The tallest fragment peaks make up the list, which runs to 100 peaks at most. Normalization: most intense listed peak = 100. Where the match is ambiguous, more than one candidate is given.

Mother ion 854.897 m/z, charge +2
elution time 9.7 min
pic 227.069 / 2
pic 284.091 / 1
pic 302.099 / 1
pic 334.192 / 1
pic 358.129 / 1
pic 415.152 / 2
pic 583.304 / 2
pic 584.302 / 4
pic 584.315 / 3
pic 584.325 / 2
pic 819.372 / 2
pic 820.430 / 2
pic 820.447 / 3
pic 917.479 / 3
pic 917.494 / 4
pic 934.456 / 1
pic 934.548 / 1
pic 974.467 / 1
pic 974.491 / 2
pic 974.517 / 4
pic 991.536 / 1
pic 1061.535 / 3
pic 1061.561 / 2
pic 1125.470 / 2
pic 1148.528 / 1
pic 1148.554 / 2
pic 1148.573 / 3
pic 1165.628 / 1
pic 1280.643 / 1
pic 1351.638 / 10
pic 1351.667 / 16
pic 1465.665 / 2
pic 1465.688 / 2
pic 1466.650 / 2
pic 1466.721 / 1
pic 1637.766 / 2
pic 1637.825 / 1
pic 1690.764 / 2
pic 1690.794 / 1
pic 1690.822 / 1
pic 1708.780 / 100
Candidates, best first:
- EPMMSTPPPASELPQP | 0.60
Observed mass: 1707.779 Da
Assignments: y(5) (583.304), y(13) (1351.667), b(3) (358.129), b(14) (1465.665), y(8)-H2O (820.430), y(9)-H2O (917.479), parent (1708.780), b(14) 13C (1466.650)

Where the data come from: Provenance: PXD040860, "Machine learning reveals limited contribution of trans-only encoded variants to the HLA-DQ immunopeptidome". Sample: Homo sapiens. The sample: run type: fraction series; strain: IHW09090; material: HLA-homozygous B lymphoblastoid cells; medium: RPMI with 15% fetal bovine serum and sodium pyruvate; extract: HLA-DQ-bound peptides (SPVL3 antibody affinity eluate); fraction: RP-HPLC fraction 15. No digest: the peptides were measured without adding a protease. MS used: TripleTOF 5600.